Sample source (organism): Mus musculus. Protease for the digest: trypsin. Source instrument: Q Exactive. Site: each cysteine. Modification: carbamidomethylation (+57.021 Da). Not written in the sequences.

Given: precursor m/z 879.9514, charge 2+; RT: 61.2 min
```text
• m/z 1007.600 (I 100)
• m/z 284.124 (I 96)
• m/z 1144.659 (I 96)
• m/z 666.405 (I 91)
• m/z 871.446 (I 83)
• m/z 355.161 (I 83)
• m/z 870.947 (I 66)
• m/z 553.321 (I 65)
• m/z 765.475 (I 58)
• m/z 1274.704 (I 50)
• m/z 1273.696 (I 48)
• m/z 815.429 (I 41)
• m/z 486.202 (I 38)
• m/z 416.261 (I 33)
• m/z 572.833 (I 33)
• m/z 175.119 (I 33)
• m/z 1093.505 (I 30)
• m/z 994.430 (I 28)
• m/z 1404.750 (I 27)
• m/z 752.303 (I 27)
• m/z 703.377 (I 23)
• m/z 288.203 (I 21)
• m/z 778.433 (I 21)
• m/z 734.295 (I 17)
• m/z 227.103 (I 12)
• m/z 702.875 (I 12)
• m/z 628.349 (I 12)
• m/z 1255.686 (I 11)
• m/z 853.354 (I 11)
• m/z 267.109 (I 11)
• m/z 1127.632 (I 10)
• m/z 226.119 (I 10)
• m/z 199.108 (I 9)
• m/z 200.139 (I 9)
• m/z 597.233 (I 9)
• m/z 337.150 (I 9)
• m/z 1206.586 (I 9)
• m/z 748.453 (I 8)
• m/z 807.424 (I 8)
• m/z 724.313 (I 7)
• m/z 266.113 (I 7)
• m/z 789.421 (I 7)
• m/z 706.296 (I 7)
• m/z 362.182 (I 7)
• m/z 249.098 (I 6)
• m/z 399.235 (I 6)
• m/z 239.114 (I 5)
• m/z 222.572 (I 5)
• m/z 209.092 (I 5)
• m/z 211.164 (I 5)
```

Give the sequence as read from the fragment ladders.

The precursor m/z of 879.9514 at charge 2+ translates to a neutral mass of 1757.888 Da.

Beginning at water plus a proton (19.018), read the y ions from the C-terminus:
y1 175.119: +156.101 = R
y2 288.203: +113.084 = L/I
y3 416.261: +128.058 = Q
y4 553.321: +137.060 = H
y5 666.405: +113.084 = L/I
y6 765.475: +99.070 = V
y8 1007.600: +242.125 = possibly E + L/I, or K + N (order not shown)
y9 1144.659: +137.059 = H
y10 1273.696: +129.037 = E
y11 1404.750: +131.054 = M
MH+ - last y ion: 354.15 = unidentified residues

b ladder as read from the N-terminus, with a proton (1.007) as the base:
b2 227.103: +226.096 = possibly E + P (order not shown)
b3 284.124: +57.021 = G
b4 355.161: +71.037 = A
b5 486.202: +131.041 = M
b7 752.303: +266.101 = possibly E + H (order not shown)
b9 994.430: +242.127 = possibly E + L/I, or K + N (order not shown)
b10 1093.505: +99.075 = V
b11 1206.586: +113.081 = L/I

So far the sequence reads [gap 226.096]GAMEH[gap 242.127]VLHQLR, with masses in place of the unread parts. Read L as L or I.

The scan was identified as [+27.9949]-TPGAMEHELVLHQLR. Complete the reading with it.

Gap 226.096 -> [+27.9949]-TP (226.095)
Gap 242.127 -> EL (242.127)
Peptide mass: 1757.888 Da (calculated).

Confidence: 85%
Ion assignments: 175.119 y1, 199.108 a2, 209.092 b2-18, 226.119 int(PGA), 227.103 b2, 239.114 int(EH-28), 249.098 int(EH-18), 266.113 b3-18, 267.109 int(EH), 284.124 b3, 288.203 y2, 337.150 b4-18, 355.161 b4, 399.235 y3-17, 416.261 y3, 486.202 b5, 553.321 y4, 572.833 y9^2, 597.233 b6-18, 628.349 y10-18^2, 666.405 y5, 702.875 y11^2, 724.313 a7, 734.295 b7-18, 748.453 y6-17, 752.303 b7, 765.475 y6, 815.429 y14^2, 870.947 parent-18^2, 871.446 parent-17^2, 994.430 b9, 1007.600 y8, 1093.505 b10, 1127.632 y9-17, 1144.659 y9, 1206.586 b11, 1255.686 y10-18, 1273.696 y10, 1274.704 y10 iso1, 1404.750 y11